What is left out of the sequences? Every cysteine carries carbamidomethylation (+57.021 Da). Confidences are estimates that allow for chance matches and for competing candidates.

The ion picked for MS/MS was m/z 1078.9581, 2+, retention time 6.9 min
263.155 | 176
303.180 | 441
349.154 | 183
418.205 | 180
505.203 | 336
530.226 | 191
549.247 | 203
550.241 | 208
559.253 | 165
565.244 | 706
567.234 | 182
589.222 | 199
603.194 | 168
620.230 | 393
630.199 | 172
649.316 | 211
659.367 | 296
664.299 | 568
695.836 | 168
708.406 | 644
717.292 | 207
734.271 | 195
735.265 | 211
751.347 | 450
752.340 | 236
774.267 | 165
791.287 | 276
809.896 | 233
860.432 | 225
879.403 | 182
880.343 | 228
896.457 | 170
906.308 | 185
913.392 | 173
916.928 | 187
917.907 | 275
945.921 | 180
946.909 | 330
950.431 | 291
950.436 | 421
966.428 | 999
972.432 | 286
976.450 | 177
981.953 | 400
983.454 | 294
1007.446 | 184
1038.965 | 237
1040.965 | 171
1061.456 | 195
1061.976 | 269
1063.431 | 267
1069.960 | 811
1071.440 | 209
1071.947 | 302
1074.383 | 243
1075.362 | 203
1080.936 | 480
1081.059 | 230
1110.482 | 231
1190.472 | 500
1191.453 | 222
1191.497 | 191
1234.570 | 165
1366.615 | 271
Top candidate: DNFQDNGN[Deamidated]WVSQSVM[Oxidation]DQR, probability 0.55; alternatively DNFQDNGNWVSQSVM[Oxidation]DQR isolated at M+1, probability 0.35; alternatively DNFQDN[Deamidated]GNWVSQSVM[Oxidation]DQR, probability 0.05
Protein: Beta-xylanase (Cthe_0912, A3DDW7); Taxon: Acetivibrio thermocellus; Precursor neutral mass: 2155.902 Da
Marked peaks (top candidate):
  303.180 y2
  349.154 a3
  418.205 y3
  505.203 b4
  565.244 y4
  603.194 b5-NH3
  620.230 b5
  664.299 y5
  734.271 b6
  751.347 y6
  774.267 b7-NH3
  791.287 b7
  879.403 y7
  906.308 b8
  966.428 y8
  1069.960 precursor-H2O^2+
  1074.383 b9-H2O
  1075.362 b9-NH3
  1191.453 b10
  1234.570 y10-NH3
  1366.615 y11

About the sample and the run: Species sampled: Acetivibrio thermocellus DSM 2360. Sample details: strain: DSM 2360; material: secretome; medium: MTC medium with cellobiose. Protein cleavage by trypsin. What were the spectra measured on? timsTOF HT.